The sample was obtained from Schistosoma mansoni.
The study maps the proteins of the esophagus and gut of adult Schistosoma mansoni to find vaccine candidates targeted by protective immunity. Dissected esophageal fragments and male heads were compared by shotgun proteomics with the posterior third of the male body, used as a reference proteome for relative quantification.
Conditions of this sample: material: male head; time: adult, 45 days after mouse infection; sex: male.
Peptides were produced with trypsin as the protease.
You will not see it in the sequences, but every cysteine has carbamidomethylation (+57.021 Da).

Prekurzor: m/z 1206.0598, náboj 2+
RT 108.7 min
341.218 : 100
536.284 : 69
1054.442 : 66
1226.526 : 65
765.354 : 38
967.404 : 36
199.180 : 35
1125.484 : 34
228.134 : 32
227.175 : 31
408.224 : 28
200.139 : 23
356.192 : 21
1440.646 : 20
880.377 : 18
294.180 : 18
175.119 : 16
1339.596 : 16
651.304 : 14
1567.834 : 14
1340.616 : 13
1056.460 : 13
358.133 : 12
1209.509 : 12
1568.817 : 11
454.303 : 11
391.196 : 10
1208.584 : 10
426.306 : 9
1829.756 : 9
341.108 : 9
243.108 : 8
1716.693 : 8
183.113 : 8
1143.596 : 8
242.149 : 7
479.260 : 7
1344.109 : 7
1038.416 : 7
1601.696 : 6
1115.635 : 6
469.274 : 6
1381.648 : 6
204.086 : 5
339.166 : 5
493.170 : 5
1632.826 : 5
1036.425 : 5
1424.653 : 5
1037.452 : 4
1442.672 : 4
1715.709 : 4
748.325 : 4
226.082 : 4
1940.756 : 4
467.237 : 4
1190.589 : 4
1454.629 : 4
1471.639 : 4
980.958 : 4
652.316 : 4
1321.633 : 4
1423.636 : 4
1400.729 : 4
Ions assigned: y2 +FK at 294.180, y3 +N at 408.224, y4 +A at 479.260, y5 +G at 536.284, y6 +D at 651.304, y7 +N at 765.354, y8 +D at 880.377, y9 +S at 967.404, y10 +S at 1054.442, y11 +A at 1125.484, y12 +T at 1226.526, y13 +L at 1339.596, y14 +T at 1440.646, y16 +DC at 1715.709, y17 +N at 1829.756, b2 +II at 227.175, b3 +N at 341.218, b4 +L at 454.303, y3-NH3 at 391.196, y7-NH3 at 748.325, y10-H2O at 1036.425, y12-NH3 at 1209.509, y14-NH3 at 1423.636, a2 at 199.180, a4 at 426.306, IN-CO internal at 200.139, IN internal at 228.134, LQ internal at 242.149, QN internal at 243.108, NLQ internal at 356.192, QND internal at 358.133, INLQ internal at 469.274
First choice: IINLQNDCTLTASSDNDGANFK
Match probability: 99%
Close rivals: -
Mods: only the fixed ones; Formula: C99H159N29O39S; Theoretical neutral mass: 2410.1071 Da; Mass error: -0.8 ppm; Explained intensity: 78%; Bond coverage: 18 of 21; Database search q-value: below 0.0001